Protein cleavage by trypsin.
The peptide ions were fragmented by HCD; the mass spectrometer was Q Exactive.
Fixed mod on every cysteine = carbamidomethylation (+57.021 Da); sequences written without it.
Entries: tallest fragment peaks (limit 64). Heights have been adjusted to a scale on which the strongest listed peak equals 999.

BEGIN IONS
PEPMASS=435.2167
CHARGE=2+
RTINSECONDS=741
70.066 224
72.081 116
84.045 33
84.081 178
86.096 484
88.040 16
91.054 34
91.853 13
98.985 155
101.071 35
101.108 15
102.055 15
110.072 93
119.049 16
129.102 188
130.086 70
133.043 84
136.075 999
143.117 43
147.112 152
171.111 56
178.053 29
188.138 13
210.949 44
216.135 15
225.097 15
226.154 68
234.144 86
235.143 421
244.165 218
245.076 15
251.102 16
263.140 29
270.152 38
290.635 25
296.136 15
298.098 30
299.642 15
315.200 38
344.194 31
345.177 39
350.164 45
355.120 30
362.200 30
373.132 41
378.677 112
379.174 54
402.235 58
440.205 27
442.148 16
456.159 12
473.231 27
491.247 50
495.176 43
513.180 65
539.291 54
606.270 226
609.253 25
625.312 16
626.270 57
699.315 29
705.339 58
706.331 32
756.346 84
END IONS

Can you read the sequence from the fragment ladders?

Neutral mass 868.419 Da (precursor m/z 435.2167, 2+).

y series from the C-terminal end, starting value H2O + H+ (19.018):
y1 147.112: +128.094 = K
y2 244.165: +97.053 = P
y3 315.200: +71.035 = A
y4 402.235: +87.035 = S
y5 539.291: +137.056 = H
y6 699.315: +160.024 = C(+57.02)
y7 756.346: +57.031 = G
Going from the last y ion to the whole peptide (MH+): 113.08 = L/I

b-ion series, N-terminus onward, starting at 1.007 (a proton):
b2 171.111: +170.104 = perhaps A + V, or G + L/I (order unknown)
b(n) 626.270: +455.159 = a gap (residues unknown)
Last b ion to whole peptide (MH+, less water): 225.15 = perhaps K + P (order unknown)

Result: LGCHSAPK, 868.423 Da (calculated). Note that the steps do not separate L from I.

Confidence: secure
Assigned peaks: immonium L/I = 86.10 | immonium P = 70.07 | y2 = 244.17 | y1-H2O = 129.10 | immonium K-NH3 = 84.08 | y1 = 147.11 | y7^2 = 378.68 | immonium H = 110.07 | y7 = 756.35 | immonium C(cam) = 133.04 | y1-NH3 = 130.09 | y2-H2O = 226.15 | y4 = 402.24 | b6 = 626.27 | b2 = 171.11 | y5 = 539.29 | y6^2 = 350.16 | a2 = 143.12 | y3 = 315.20 | y5^2 = 270.15 | GCH internal = 355.12 | y6 = 699.32 | GCHS internal = 442.15 | immonium K = 101.11 | HSA internal = 296.14